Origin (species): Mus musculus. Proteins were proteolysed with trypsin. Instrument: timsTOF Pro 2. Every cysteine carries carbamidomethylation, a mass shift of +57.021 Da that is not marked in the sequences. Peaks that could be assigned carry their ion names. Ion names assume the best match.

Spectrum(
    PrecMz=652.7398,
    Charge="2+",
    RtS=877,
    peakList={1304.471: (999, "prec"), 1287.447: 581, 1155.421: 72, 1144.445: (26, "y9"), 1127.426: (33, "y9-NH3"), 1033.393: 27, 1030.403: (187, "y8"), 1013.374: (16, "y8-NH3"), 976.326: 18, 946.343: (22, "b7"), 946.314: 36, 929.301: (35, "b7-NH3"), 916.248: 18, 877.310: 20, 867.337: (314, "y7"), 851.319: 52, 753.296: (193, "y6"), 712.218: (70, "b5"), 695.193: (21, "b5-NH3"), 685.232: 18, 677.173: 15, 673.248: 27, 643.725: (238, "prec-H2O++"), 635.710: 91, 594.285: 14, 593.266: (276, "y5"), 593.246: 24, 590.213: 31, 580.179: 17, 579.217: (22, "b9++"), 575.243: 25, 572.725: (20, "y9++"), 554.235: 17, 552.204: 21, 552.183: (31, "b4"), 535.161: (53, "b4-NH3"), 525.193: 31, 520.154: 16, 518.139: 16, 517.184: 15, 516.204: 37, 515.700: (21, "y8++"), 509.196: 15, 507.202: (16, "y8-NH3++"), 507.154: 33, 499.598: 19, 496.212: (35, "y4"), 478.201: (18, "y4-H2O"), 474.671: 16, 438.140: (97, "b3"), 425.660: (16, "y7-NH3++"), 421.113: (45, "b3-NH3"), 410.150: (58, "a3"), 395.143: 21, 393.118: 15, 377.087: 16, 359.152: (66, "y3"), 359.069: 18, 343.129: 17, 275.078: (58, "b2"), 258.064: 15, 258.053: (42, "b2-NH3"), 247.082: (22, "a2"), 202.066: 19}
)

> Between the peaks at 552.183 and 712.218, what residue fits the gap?
Observed difference: 160.035. Matching residue: cysteine (C) with carbamidomethylation. Residue mass: 160.031.

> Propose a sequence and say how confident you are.
#1 CNYNCPHPNE (prob. 99%)